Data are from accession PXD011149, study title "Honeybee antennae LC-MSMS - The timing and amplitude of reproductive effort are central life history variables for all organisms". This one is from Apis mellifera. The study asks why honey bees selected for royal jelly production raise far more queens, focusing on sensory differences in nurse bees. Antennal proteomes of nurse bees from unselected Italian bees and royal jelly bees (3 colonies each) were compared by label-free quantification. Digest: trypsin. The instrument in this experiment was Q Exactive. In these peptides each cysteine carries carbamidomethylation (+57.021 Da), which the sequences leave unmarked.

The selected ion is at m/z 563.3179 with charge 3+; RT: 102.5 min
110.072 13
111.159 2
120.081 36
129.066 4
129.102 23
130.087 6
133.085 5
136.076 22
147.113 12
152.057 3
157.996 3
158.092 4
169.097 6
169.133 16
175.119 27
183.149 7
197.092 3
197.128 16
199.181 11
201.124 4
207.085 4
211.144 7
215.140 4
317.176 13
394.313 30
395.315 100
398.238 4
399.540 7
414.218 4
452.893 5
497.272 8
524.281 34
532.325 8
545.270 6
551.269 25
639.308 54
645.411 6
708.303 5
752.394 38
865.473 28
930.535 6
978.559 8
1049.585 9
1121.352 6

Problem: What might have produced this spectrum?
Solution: VNPTNLALLIDSYVR - 99%

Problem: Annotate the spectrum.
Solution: 136.076: immonium Y; 158.092: y(1)-NH3; 175.119: y(1); 197.092: b(2)-NH3; 497.272: internal-PTNLA; 524.281: y(4); 639.308: y(5); 752.394: y(6); 865.473: y(7); 978.559: y(8); 1049.585: y(9)

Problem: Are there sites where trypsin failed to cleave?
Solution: Missed sites: 0.

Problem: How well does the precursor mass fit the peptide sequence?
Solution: Error +0.8 ppm vs. calculated m/z 563.3174.

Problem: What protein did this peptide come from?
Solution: Protein NDRG3 isoform X7 (LOC413005, A0A7M7R6L0), residues 314 to 328.

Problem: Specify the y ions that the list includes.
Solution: y1, y4, y5, y6, y7, y8 and y9.